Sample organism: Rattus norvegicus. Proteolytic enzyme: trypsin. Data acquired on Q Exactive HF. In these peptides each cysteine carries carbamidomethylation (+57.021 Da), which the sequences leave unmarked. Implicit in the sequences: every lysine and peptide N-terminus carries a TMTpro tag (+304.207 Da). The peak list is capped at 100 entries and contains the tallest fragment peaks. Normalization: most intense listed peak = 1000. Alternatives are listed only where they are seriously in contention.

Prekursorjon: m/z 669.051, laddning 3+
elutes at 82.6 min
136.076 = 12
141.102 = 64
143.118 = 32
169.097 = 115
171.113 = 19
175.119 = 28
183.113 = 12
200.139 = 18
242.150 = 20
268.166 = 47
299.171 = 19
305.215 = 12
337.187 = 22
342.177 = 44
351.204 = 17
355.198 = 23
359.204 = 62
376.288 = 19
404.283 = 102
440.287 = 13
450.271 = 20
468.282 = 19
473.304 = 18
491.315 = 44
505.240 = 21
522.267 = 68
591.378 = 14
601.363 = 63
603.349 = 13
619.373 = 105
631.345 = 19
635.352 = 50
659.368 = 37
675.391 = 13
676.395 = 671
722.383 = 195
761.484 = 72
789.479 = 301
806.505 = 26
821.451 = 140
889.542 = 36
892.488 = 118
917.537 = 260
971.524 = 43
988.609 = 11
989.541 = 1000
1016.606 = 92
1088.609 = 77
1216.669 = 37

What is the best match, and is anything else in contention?
1. VSQGLQVPAVSLYPSR, almost certain, 99%

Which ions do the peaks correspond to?
989.54 = y(9); 676.40 = b(4); 789.48 = b(5); 917.54 = b(6); 722.38 = y(6); 821.45 = y(7); 892.49 = y(8); 169.10 = int(PA); 619.37 = b(3); 404.28 = b(1); 1016.61 = b(7); 1088.61 = y(10); 761.48 = a(5); 522.27 = y(4); 141.10 = int(PA-CO); 601.36 = b(3)-H2O; 359.20 = y(3); 635.35 = y(5); 268.17 = int(VPA); 342.18 = y(3)-NH3; 491.32 = b(2); 971.52 = y(9)-H2O; 659.37 = b(4)-NH3; 1216.67 = y(11); 889.54 = a(6); 143.12 = int(GL-CO); 175.12 = y(1); 355.20 = int(PAVS); 505.24 = y(4)-NH3; 242.15 = int(LQ); 171.11 = int(GL); 376.29 = a(1); 631.35 = int(PAVSLY); 468.28 = int(PAVSL); 299.17 = int(QGL); 473.30 = b(2)-H2O; 591.38 = a(3); 305.22 = whole tag; 136.08 = immonium Y; 988.61 = a(7)